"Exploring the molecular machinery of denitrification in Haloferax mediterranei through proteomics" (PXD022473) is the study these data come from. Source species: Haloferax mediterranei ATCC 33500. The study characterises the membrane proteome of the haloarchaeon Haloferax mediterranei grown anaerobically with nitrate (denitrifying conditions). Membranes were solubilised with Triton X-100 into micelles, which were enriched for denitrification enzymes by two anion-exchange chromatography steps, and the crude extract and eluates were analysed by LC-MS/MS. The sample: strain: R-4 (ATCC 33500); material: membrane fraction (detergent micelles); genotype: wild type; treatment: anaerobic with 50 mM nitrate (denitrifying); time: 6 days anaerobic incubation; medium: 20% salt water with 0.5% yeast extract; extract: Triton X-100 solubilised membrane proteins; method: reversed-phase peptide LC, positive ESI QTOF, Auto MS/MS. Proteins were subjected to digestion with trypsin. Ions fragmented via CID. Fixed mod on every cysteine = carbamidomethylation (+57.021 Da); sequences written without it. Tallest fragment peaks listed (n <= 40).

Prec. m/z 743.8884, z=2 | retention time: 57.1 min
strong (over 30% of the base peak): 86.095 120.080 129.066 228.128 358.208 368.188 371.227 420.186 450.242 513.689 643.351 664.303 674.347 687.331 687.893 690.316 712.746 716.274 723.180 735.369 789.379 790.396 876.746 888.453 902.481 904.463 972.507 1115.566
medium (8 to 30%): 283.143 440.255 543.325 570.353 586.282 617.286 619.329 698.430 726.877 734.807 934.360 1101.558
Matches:
- LGGSAEANLDELAAR [90%]
Formula: C61H103N19O24
Calculated monoisotopic mass: 1485.7423 Da
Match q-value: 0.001
Observed mass: 1485.762 Da
Order not shown by the fragments: G2-A5, N8-L9, D10-R15
Fragment ions: 86.095 [immonium L/I] | 368.188 [b5-H2O] | 586.282 [b7] | 674.347 [y6] | 687.331 [y14++] | 735.369 [parent-NH3++] | 972.507 [y9] | 1101.558 [y10]
Apparently also in the isolation window: LGVTNLVVSNQDAR, 2+, precursor 743.41. Ions: 371.227 [b4] | 690.316 [y6] | 789.379 [y7] | 888.453 [y8]